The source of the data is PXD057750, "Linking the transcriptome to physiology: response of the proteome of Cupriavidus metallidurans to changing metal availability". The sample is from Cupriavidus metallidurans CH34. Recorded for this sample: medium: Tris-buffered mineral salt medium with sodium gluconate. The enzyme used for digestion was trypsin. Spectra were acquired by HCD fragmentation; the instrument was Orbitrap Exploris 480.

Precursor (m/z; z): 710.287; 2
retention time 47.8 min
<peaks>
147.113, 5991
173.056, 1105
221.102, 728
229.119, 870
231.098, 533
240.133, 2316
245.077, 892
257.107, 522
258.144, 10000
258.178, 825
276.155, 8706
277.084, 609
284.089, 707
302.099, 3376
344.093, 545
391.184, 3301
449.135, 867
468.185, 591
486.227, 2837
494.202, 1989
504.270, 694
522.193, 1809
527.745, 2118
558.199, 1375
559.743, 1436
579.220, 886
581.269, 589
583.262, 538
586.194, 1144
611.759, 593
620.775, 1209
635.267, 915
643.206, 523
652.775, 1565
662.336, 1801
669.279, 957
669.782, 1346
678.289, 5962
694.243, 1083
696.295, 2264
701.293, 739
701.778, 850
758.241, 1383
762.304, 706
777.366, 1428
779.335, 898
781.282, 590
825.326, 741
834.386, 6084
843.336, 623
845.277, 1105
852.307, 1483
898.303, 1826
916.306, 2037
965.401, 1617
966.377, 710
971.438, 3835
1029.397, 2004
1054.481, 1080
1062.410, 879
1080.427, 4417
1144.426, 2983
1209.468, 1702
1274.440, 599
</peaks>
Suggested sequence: DGEM(ox)HGDSALDEK
Confidence: very high
Formula: C55H86N16O26S
Matched intensity: 82%
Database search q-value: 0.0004
Organism: Cupriavidus metallidurans
Fragment assignments:
<peaks>
147.113, 5991 y1
173.056, 1105 b2
221.102, 728 none
229.119, 870 LD internal
231.098, 533 none
240.133, 2316 none
245.077, 892 DE internal
257.107, 522 none
258.144, 10000 y2-H2O
258.178, 825 none
276.155, 8706 y2
277.084, 609 EM(ox) internal
284.089, 707 b3-H2O
302.099, 3376 b3
344.093, 545 none
391.184, 3301 y3
449.135, 867 b4
468.185, 591 none
486.227, 2837 y9++
494.202, 1989 none
504.270, 694 y4
522.193, 1809 b5-CH4SO
527.745, 2118 y10-CH4SO++
558.199, 1375 a5
559.743, 1436 y10++
579.220, 886 b6-CH4SO
581.269, 589 none
583.262, 538 none
586.194, 1144 b5
611.759, 593 none
620.775, 1209 y12-CH4SO++
635.267, 915 none
643.206, 523 none
652.775, 1565 y12++
662.336, 1801 y6
669.279, 957 none
669.782, 1346 none
678.289, 5962 p-CH4SO++
694.243, 1083 b7-CH4SO
696.295, 2264 none
701.293, 739 p-H2O++
701.778, 850 p-NH3++
758.241, 1383 b7
762.304, 706 none
777.366, 1428 y7
779.335, 898 none
781.282, 590 none
825.326, 741 none
834.386, 6084 y8
843.336, 623 none
845.277, 1105 b8
852.307, 1483 b9-CH4SO
898.303, 1826 b9-H2O
916.306, 2037 b9
965.401, 1617 b10-CH4SO
966.377, 710 none
971.438, 3835 y9
1029.397, 2004 b10
1054.481, 1080 y10-CH4SO
1062.410, 879 none
1080.427, 4417 b11-CH4SO
1144.426, 2983 b11
1209.468, 1702 b12-CH4SO
1274.440, 599 none
</peaks>